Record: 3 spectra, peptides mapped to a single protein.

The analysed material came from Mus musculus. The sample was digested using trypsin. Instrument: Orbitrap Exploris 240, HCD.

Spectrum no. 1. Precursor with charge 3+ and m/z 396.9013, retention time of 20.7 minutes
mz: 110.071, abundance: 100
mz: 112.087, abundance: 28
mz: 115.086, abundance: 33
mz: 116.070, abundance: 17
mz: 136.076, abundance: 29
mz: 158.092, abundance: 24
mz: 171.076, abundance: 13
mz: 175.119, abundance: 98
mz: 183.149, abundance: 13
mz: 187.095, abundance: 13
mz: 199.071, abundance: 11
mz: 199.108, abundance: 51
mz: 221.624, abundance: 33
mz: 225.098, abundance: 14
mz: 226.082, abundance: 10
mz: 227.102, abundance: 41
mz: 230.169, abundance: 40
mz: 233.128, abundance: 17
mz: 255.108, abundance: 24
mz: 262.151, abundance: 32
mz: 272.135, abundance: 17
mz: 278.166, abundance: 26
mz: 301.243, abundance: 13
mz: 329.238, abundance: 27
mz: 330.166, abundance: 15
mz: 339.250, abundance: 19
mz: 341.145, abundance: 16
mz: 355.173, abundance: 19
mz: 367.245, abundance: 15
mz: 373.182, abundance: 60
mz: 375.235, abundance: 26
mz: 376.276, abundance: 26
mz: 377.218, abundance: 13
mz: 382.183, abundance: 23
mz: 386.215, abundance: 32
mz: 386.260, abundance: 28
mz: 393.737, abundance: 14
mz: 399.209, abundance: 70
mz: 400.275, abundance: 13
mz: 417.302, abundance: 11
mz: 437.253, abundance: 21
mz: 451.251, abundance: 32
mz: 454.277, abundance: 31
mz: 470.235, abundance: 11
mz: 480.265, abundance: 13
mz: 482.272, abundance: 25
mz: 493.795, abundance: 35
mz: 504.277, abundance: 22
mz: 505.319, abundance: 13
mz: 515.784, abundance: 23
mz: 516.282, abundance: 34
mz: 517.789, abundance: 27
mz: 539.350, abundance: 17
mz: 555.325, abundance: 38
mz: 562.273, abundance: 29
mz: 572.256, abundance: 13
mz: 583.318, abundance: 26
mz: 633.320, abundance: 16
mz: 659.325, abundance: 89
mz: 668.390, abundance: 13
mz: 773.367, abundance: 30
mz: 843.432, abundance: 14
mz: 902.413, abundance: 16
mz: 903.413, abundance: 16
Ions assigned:
- 175.119: y1
- 375.235: y3
- 504.277: y4
- 633.320: y5
- 329.238: b1
- 400.275: b2
- 451.251: b6^2
- 158.092: y1-NH3
- 843.432: y7-NH3
- 539.350: b3-NH3
- 668.390: b4-NH3
- 301.243: a1
- 330.166: ESL internal
- 112.087: imm(R-NH3)
- 230.169: tag ion
First choice: [TMT6plex]-VAREESLR 0.99

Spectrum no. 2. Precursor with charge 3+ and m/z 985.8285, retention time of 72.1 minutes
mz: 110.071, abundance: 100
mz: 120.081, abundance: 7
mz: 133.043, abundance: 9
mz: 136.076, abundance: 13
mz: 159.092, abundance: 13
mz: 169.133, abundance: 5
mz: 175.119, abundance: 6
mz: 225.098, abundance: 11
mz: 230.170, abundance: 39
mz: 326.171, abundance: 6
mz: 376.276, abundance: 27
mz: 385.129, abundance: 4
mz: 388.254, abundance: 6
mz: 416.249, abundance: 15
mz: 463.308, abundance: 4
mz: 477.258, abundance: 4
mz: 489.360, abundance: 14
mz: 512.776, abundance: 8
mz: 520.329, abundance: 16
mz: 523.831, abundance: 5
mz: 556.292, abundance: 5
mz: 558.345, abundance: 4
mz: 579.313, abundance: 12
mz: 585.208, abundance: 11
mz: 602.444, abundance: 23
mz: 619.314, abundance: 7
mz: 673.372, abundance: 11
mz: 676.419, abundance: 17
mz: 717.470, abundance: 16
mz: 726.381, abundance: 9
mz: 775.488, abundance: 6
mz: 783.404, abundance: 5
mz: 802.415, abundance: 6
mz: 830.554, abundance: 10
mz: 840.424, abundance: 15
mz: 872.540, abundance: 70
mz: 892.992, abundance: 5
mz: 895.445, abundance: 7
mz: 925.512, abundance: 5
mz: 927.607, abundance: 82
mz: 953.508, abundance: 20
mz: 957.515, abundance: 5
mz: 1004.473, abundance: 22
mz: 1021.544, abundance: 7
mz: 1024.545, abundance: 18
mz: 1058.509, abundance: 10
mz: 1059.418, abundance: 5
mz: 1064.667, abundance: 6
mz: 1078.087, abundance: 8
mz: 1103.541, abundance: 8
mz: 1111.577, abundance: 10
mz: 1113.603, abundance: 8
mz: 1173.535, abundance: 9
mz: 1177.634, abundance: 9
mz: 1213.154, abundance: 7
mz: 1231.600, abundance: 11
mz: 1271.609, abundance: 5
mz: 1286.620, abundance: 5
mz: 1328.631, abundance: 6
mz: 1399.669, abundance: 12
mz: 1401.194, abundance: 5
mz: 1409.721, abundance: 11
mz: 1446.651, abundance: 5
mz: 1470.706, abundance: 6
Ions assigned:
- 376.276: y1
- 489.360: y2
- 602.444: y3
- 717.470: y4
- 830.554: y5
- 927.607: y6
- 1064.667: y7
- 416.249: b1
- 579.313: b2
- 726.381: b3
- 783.404: b4
- 840.424: b5
- 953.508: b6
- 1024.545: b7
- 1111.577: b8
- 1271.609: b9
- 1328.631: b10
- 1399.669: b11
- 1470.706: b12
- 523.831: y7-H2O^2
- 388.254: a1
- 925.512: a6
- 326.171: PLD internal
- 110.071: imm(H)
- 120.081: imm(F)
- 133.043: imm(C(cam))
- 136.076: imm(Y)
- 159.092: imm(W)
- 230.170: tag ion
First choice: [TMT6plex]-WYFGGLASC[Carbamidomethyl]GAAC[Carbamidomethyl]C[Carbamidomethyl]THPLDLLK[TMT6plex] 0.99

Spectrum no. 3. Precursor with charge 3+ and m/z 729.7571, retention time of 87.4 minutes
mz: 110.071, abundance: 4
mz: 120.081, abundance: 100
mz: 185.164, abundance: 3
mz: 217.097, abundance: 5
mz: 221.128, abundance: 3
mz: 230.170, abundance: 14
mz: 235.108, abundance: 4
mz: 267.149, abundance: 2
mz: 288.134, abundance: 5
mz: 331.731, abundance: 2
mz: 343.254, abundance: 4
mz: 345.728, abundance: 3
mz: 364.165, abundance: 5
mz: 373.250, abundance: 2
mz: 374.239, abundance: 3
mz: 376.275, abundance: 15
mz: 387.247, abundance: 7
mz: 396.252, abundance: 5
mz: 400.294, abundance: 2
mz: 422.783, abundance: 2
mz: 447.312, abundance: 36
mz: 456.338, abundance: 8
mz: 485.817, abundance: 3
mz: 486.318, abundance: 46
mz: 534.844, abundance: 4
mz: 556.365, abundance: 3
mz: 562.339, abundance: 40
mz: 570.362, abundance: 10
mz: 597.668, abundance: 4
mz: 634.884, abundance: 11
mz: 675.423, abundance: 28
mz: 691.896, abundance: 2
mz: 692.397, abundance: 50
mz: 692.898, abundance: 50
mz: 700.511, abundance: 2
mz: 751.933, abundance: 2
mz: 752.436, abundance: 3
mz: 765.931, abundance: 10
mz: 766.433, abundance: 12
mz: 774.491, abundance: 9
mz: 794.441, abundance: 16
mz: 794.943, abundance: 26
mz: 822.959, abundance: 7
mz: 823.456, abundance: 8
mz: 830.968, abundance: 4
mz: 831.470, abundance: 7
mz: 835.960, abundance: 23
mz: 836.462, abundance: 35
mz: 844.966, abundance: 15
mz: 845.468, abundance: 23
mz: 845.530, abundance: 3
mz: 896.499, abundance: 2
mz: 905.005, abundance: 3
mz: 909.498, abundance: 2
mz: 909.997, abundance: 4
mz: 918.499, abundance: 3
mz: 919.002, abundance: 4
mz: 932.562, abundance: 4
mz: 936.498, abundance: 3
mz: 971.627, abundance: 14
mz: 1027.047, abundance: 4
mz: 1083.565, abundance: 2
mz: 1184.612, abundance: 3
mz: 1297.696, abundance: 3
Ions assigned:
- 936.498: y7
- 1083.565: y8
- 1184.612: y9
- 1297.696: y10
- 343.254: b1
- 456.338: b2
- 345.728: b4^2
- 396.252: b5^2
- 387.247: b5-H2O^2
- 110.071: imm(H)
- 120.081: imm(F)
- 230.170: tag ion
First choice: [TMT6plex]-LIPHTVLTFMFLEQLR 0.99
Probable co-eluting peptide: [TMT6plex]-IK[TMT6plex]VGDPAEDFGTFFSAVIDAK[TMT6plex] [z=4] - y1 376.275, y2 447.312, y3 562.339, y4 675.423, b2 700.511, y5 774.491, y6 845.530, y7 932.562, b5 971.627

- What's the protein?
  Mitochondrial dicarboxylate carrier (Slc25a10, Q9QZD8).

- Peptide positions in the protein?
  WYFGGLASCGAACCTHPLDLLK (9-30), VAREESLR (150-157), LIPHTVLTFMFLEQLR (262-277).

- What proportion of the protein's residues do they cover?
  They cover 46 of 287 residues (16%).